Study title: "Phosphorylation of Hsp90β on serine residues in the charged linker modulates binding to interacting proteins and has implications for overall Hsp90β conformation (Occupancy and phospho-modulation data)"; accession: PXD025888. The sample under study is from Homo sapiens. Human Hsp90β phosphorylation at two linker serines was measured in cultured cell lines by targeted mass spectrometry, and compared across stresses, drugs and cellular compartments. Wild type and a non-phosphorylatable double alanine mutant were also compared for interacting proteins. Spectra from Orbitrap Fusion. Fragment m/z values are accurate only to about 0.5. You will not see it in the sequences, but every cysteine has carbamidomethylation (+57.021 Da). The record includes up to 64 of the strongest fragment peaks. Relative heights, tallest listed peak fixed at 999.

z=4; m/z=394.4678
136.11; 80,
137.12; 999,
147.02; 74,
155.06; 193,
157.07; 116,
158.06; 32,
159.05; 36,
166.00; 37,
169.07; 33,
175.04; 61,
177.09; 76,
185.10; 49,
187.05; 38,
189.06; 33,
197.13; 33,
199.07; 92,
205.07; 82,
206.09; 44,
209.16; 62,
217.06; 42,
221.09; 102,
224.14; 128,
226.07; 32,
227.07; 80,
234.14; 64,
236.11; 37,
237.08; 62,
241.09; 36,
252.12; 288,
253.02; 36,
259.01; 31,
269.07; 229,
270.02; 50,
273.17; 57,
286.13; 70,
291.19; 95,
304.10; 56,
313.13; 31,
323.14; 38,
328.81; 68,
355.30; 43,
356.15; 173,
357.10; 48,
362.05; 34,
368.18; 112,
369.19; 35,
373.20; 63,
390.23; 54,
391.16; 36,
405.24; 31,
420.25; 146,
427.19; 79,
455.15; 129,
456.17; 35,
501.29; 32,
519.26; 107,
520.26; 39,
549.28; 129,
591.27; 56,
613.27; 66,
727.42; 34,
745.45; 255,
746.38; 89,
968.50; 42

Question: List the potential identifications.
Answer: FGVSSESK[Label:13C(6)15N(2)]PEEVK[Label:13C(6)15N(2)]K[Label:13C(6)15N(2)]
How sure: 99%

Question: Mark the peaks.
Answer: y1 (155.06), y2 (291.19), y3 (390.23), y4 (519.26), y6 (745.45), y8 (968.50), y9(2+) (549.28), b2 (205.07), b3 (304.10), y1-H2O (137.12), y2-H2O (273.17), y4-H2O (501.29), y6-H2O (727.42), b2-H2O (187.05), b3-H2O (286.13), b9-H2O(2+) (455.15), a2 (177.09), y4 M+1 (520.26), y6 M+1 (746.38)

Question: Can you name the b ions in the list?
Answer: b2 and b3.